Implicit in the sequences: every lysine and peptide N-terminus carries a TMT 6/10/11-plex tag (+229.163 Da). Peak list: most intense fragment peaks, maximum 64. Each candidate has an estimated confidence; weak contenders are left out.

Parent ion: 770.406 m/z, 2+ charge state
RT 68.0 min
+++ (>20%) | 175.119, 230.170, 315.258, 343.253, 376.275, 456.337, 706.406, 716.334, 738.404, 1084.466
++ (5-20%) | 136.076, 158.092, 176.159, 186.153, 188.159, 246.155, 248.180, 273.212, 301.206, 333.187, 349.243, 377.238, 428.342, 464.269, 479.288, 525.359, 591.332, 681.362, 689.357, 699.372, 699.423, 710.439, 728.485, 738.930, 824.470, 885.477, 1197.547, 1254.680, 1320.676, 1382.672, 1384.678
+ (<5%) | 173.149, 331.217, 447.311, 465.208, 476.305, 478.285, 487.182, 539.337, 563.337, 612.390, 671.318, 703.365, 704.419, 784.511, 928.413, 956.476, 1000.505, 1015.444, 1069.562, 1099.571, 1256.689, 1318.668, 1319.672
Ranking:
1. LINEIGM(ox)TM(ox)TR [probable]
Monoisotopic mass: 1538.7999 Da | Explained intensity: 44% | Bond coverage: 4 of 10 | From protein: Titin (sls, Q9I7U4) | Position in protein: 7263-7273 | Observed mass: 1538.797 Da | Stretches of unproven order: N3-E4, I5-T10
Peak annotations: 175.119 y1, 1084.466 y9, 1197.547 y10, 343.253 b1, 456.337 b2, 699.423 b4, 158.092 y1-NH3, 315.258 a1, 428.342 a2, 738.404 prec-CH4SO²⁺, 230.170 whole tag

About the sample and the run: organism=Drosophila melanogaster. Conditions of this sample: run type: fraction series; strain: w1118; material: thorax (skeletal muscle), male; mixed conditions: age 1 week and 8 weeks; fraction: 3. Enzyme used for proteolysis: trypsin. These are HCD spectra acquired on Orbitrap Fusion.